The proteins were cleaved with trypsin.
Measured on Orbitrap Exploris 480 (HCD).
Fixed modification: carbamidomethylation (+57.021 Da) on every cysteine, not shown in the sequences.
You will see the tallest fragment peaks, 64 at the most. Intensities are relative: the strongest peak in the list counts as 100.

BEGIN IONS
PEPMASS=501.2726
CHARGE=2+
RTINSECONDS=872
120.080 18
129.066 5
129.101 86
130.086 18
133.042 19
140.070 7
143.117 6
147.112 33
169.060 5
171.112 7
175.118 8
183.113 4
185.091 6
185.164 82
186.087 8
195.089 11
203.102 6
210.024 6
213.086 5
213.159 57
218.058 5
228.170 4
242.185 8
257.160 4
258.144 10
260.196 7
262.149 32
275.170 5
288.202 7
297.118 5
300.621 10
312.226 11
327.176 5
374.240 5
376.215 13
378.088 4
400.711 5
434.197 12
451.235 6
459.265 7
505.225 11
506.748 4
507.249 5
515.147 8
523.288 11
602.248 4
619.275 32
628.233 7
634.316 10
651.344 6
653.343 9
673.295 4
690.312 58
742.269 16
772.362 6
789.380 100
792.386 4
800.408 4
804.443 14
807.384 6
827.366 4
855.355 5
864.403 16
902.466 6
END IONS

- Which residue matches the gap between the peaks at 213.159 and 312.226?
  Observed 99.067, residue mass 99.068, matched to valine (V).

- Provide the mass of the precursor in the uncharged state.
  1000.531 Da, i.e. (m/z − 1.00728) × 2.

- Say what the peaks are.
  129.066 AG internal | 143.117 VA-CO internal | 171.112 VA internal | 175.118 y1 | 185.164 a2 | 186.087 AN internal | 213.159 b2 | 262.149 y2 | 312.226 b3 | 434.197 y4 | 602.248 y6-NH3 | 619.275 y6 | 690.312 y7 | 789.380 y8 | 902.466 y9

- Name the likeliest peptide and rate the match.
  {"VIVANAGDSR": 0.99}

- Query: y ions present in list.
  y1, y2, y4, y6, y7, y8 and y9.

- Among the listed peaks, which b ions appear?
  b2 and b3.

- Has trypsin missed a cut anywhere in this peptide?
  There are none.